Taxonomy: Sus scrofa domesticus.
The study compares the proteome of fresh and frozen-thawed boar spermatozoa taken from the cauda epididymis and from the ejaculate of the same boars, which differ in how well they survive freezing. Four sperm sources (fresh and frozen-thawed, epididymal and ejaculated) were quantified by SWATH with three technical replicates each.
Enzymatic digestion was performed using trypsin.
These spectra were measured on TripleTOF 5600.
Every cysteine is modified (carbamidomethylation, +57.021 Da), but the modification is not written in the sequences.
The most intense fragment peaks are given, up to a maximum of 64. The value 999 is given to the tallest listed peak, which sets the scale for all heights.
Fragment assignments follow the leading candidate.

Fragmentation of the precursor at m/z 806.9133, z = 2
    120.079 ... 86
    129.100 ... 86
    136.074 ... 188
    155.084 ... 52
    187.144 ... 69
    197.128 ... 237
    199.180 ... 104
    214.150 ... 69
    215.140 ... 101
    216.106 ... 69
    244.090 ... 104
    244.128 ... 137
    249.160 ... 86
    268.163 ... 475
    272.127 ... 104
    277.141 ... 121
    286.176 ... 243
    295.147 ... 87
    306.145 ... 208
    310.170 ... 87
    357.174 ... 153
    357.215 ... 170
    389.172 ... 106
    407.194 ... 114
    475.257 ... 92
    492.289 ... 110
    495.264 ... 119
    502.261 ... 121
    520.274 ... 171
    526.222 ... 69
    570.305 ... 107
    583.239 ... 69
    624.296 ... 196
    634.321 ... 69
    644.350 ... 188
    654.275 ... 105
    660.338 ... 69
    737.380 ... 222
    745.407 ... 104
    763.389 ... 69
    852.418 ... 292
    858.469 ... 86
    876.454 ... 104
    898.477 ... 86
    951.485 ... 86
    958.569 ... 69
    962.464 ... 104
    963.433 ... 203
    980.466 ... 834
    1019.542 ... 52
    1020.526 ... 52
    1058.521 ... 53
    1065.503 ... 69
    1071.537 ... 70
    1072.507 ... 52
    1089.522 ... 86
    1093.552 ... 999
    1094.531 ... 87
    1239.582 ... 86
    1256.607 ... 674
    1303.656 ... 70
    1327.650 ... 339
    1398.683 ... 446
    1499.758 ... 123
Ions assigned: y4 = 495.26; y5 +E = 624.30; y6 +I = 737.38; y7 +D = 852.42; y8 +Q = 980.47; y9 +L = 1093.55; y10 +Y = 1256.61; y11 +A = 1327.65; y12 +A = 1398.68; y13 +T = 1499.76; b2 +IT = 215.14; b3 +A = 286.18; b4 +A = 357.22; b5 +Y = 520.27; b8 +LQD = 876.45; b12 = 1303.66; y1-H2O = 129.10; y8-H2O = 962.46; y8-NH3 = 963.43; y10-NH3 = 1239.58; b2-H2O = 197.13; b3-H2O = 268.16; b5-H2O = 502.26; a2 = 187.14; int QD = 244.09; int TAA = 244.13; int AAY = 306.15; int LQD = 357.17; int TAAY = 407.19; imm. Y = 136.07
Possible identities: {"ITAAYLQDIENAYK": 0.99}
PTMs: none
Monoisotopic mass: 1611.8144 Da
Precursor mass error: -1.5 ppm
Share of listed intensity explained: 72%
Bonds covered: 11 of 13
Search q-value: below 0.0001
Stretches of unproven order: N11-A12, Y13-K14